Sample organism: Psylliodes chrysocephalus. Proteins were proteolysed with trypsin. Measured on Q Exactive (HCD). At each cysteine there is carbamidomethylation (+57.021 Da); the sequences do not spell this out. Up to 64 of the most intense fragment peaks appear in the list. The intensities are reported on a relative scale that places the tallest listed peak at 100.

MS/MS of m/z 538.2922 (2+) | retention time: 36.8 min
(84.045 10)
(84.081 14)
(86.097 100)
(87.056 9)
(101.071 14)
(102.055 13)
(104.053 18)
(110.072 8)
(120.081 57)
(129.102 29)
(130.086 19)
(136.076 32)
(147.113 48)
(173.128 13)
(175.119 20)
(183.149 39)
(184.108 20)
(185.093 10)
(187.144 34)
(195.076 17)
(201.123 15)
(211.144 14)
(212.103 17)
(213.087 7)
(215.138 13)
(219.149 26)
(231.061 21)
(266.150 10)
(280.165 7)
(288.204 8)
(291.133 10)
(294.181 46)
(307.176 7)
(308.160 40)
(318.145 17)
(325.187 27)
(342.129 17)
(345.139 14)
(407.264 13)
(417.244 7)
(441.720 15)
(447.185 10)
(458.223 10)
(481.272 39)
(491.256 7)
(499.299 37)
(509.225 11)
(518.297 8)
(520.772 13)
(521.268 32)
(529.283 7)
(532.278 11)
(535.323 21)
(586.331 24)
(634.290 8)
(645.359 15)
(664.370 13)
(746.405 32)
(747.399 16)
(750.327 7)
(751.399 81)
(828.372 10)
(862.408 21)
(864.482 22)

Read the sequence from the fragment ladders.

The neutral mass of the precursor (m/z 538.2922, 2+) is 1074.570 Da.

The y ladder begins at 19.018 (water plus a proton) and is read from the C-terminus:
y1 147.113: +128.095 = K
y2 294.181: +147.068 = F
y3 407.264: +113.083 = L/I
y4 535.323: +128.059 = Q
y5 664.370: +129.047 = E
y6 751.399: +87.029 = S
y7 864.482: +113.083 = L/I
From the end of the y ladder to the whole peptide (MH+): 211.10 = possibly N + P (order not shown)

b ladder as read from the N-terminus, with a proton (1.007) as the base:
b2 212.103: +211.096 = possibly N + P (order not shown)
b3 325.187: +113.084 = L/I

The steps fix <211.096>LSEQLFK, where a mass stands for residues that they leave open. L stands for leucine or isoleucine, which have the same mass.

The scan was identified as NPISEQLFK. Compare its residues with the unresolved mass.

NP accounts for the 211.096 gap (calc. 211.096).
Its calculated mass is 1074.571 Da, and the precursor gives 1074.570.

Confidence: 99%
Peaks accounted for: 84.045 [Imm-E-H2O]; 84.081 [Imm-K-NH3]; 86.097 [Imm-L/I]; 87.056 [a1]; 101.071 [Imm-Q]; 102.055 [Imm-E]; 120.081 [Imm-F]; 129.102 [y1-H2O]; 130.086 [y1-NH3]; 147.113 [y1]; 173.128 [int. IS-CO]; 183.149 [int. PI-CO]; 184.108 [a2]; 195.076 [b2-NH3]; 201.123 [int. IS]; 211.144 [int. PI]; 212.103 [b2]; 294.181 [y2]; 307.176 [b3-H2O]; 308.160 [b3-NH3]; 325.187 [b3]; 345.139 [int. SEQ]; 407.264 [y3]; 458.223 [int. ISEQ]; 481.272 [y8++]; 518.297 [y4-NH3]; 529.283 [parent-H2O++]; 535.323 [y4]; 664.370 [y5]; 751.399 [y6]; 864.482 [y7]